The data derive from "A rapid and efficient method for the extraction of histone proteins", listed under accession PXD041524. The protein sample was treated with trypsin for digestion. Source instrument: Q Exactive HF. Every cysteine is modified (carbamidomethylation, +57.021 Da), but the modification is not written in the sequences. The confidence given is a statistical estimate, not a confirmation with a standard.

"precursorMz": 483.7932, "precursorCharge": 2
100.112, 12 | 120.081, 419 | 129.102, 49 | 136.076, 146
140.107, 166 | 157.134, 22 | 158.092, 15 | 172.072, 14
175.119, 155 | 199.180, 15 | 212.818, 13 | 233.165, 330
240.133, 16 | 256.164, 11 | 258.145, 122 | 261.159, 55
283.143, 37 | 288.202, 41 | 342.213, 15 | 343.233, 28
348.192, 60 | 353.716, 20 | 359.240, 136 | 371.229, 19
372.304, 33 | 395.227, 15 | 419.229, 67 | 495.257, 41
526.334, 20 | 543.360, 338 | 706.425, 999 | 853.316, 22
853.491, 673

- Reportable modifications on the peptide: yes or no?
  Yes; propionylation on K4.

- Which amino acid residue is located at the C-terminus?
  R, that is, arginine.

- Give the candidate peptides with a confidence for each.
  IFYK(prop)ALR - fairly high

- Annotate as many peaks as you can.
  m/z 120.081: immonium F
m/z 136.076: immonium Y
m/z 158.092: y(1)-NH3
m/z 175.119: y(1)
m/z 233.165: a(2)
m/z 256.164: K(prop)A internal
m/z 261.159: b(2)
m/z 288.202: y(2)
m/z 342.213: y(3)-NH3
m/z 348.192: YK(prop) internal
m/z 353.716: y(5)^2
m/z 359.240: y(3)
m/z 419.229: YK(prop)A internal
m/z 495.257: FYK(prop) internal
m/z 526.334: y(4)-NH3
m/z 543.360: y(4)
m/z 706.425: y(5)
m/z 853.491: y(6)

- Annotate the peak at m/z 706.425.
  m/z 706.425, ion y(5), the last 5 residues (YKALR), charge 1+.

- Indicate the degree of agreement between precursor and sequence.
  m/z calculated: 483.7922. Resulting error: +2.1 ppm.

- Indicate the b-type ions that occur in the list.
  b2.